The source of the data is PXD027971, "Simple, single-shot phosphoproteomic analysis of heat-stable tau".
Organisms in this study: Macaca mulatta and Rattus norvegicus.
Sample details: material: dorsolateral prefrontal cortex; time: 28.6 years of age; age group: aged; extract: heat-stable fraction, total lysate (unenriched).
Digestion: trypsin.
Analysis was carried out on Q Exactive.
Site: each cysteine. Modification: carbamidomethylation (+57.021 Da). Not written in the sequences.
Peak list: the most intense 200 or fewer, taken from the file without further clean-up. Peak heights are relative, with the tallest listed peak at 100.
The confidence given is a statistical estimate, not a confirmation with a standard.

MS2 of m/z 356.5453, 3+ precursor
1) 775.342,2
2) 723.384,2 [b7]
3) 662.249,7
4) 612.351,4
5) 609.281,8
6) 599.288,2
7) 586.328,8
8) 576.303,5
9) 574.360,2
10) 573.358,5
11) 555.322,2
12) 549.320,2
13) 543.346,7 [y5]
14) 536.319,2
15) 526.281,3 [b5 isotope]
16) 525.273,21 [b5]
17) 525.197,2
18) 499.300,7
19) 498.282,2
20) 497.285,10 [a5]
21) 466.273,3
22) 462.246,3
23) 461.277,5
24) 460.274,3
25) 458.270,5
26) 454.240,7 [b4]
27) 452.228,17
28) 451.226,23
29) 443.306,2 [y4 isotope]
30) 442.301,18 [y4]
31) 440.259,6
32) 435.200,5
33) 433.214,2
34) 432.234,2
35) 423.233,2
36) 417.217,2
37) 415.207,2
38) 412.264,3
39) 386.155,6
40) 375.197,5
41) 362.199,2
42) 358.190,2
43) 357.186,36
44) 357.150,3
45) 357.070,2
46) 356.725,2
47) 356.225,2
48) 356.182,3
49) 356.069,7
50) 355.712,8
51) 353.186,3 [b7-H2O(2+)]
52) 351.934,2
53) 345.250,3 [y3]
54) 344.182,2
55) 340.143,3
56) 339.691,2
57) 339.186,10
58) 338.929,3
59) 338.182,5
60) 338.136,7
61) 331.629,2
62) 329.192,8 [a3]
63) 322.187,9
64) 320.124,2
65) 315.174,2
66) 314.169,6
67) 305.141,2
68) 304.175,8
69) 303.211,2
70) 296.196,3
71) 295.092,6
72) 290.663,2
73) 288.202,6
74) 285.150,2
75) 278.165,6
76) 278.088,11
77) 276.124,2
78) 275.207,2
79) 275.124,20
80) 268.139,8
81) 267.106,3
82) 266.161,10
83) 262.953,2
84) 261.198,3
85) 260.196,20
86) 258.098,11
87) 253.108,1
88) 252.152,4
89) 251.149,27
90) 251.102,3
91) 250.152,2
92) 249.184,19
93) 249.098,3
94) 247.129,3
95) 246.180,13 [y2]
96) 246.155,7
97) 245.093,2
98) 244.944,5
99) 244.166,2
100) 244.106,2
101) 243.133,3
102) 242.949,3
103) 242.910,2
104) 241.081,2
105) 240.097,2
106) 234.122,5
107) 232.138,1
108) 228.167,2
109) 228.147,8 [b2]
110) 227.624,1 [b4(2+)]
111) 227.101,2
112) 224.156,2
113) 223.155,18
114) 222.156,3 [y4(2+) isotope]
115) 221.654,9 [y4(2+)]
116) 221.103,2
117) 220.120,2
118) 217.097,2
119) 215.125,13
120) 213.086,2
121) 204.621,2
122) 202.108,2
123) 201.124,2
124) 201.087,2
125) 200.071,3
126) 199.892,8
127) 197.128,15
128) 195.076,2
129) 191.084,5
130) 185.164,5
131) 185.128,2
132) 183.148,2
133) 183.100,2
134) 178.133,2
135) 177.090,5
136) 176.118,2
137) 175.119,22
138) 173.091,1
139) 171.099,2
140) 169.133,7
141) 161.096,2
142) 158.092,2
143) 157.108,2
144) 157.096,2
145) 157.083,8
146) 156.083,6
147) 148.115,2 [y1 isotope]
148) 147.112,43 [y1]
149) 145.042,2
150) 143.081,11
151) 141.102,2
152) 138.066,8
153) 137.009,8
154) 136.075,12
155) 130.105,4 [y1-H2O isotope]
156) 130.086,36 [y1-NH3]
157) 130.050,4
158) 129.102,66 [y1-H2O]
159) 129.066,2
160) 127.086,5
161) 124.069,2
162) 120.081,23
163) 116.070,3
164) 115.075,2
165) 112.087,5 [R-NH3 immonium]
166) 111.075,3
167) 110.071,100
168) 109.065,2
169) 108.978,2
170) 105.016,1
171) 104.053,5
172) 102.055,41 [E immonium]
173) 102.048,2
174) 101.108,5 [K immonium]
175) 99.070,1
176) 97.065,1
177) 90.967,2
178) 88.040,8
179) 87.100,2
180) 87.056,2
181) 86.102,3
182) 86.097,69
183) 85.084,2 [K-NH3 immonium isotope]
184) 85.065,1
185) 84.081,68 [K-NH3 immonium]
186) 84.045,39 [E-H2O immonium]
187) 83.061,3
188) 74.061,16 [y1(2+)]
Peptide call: RAEPATPVVK (0.99)
Mods: none
Calculated monoisotopic mass: 1066.6135 Da
Precursor mass error: +0.5 ppm
Explained intensity: 32%
Cleavages seen: 7 of 9
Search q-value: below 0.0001
Residues the ladder does not order: R1-A2, E3-P4